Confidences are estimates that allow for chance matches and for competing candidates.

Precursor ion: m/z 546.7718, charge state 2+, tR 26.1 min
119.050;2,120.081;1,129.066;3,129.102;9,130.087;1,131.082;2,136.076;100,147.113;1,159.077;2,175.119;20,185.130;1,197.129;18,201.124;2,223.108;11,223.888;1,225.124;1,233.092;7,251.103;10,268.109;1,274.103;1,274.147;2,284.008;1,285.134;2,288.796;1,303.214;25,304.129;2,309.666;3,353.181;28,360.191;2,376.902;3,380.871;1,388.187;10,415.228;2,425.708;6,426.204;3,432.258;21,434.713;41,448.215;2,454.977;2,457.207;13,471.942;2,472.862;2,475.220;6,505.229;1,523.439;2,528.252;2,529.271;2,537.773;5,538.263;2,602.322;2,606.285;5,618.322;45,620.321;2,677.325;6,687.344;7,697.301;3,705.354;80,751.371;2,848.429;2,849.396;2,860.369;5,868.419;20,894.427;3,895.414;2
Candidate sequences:
1. (-17.03)-QIYSADEKR | very strong
Modifications: cyclisation to pyroglutamate on the N-terminus | Formula: C47H73N13O17 | Monoisotopic mass: 1091.5247 Da | Precursor error: +3.9 ppm | Share of listed intensity explained: 86% | Residues whose order the peaks leave open: Q1-I2
Assigned peaks: [(131.082, "int(SA-CO)"), (136.076, "imm Y"), (159.077, "int(SA)"), (175.119, "y1"), (197.129, "a2"), (223.108, "int(YS-CO)"), (225.124, "b2"), (233.092, "int(YS-H2O)"), (251.103, "int(YS)"), (274.103, "int(SAD)"), (274.147, "y4++"), (303.214, "y2"), (309.666, "y5++"), (353.181, "y6++"), (360.191, "a3"), (388.187, "b3"), (415.228, "y3-NH3"), (425.708, "y7-H2O++"), (426.204, "y7-NH3++"), (432.258, "y3"), (434.713, "y7++"), (457.207, "b4-H2O"), (475.220, "b4"), (528.252, "b5-H2O"), (529.271, "y4-H2O"), (538.263, "prec-NH3++"), (618.322, "y5"), (687.344, "y6-H2O"), (705.354, "y6"), (868.419, "y7")]

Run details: Sampled organism(s): Homo sapiens. Fragmentation was carried out by HCD.